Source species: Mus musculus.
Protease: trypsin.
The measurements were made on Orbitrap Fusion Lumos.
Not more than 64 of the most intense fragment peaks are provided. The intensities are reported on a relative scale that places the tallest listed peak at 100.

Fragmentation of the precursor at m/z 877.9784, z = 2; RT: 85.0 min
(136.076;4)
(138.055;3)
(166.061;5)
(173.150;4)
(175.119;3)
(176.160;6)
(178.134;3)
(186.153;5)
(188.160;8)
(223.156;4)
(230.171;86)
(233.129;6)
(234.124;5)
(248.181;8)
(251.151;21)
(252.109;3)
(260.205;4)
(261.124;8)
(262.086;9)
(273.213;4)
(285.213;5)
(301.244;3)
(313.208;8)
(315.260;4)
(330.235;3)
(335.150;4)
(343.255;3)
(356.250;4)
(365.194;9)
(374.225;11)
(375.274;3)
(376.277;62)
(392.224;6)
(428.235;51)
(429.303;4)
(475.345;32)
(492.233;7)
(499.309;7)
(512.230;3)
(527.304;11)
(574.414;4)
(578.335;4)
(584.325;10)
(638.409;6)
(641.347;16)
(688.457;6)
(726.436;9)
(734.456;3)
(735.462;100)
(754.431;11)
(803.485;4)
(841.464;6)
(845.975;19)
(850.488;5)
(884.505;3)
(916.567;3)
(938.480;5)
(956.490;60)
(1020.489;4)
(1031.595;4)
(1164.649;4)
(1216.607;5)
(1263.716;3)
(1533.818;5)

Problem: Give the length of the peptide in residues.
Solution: Residues: 12.

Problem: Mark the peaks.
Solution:
* 735.462 = y4
* 230.171 = tag ion
* 376.277 = y1
* 956.490 = b8-CH4SO
* 428.235 = b2-CH4SO
* 475.345 = y2
* 845.975 = p-CH4SO++
* 641.347 = b5-CH4SO
* 527.304 = b3-CH4SO
* 754.431 = b6-CH4SO
* 584.325 = b4-CH4SO
* 492.233 = b2
* 841.464 = b7-CH4SO
* 638.409 = y3
* 1216.607 = b10-CH4SO
* 850.488 = y5
* 136.076 = imm. Y
* 1164.649 = y9
* 1020.489 = b8
* 1263.716 = y10

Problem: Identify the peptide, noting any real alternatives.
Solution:
1. (tmt)-M(ox)DVGGLSDPYVK(tmt) - 99%

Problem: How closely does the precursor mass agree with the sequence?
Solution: A theoretical m/z of 877.9736 puts the error at +5.5 ppm.

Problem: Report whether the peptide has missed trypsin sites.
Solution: Count: 0.

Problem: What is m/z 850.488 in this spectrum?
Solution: For m/z 850.488, the assignment is y5: the last 5 residues (DPYVK), charge 1+.

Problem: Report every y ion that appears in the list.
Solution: y1, y2, y3, y4, y5, y9 and y10.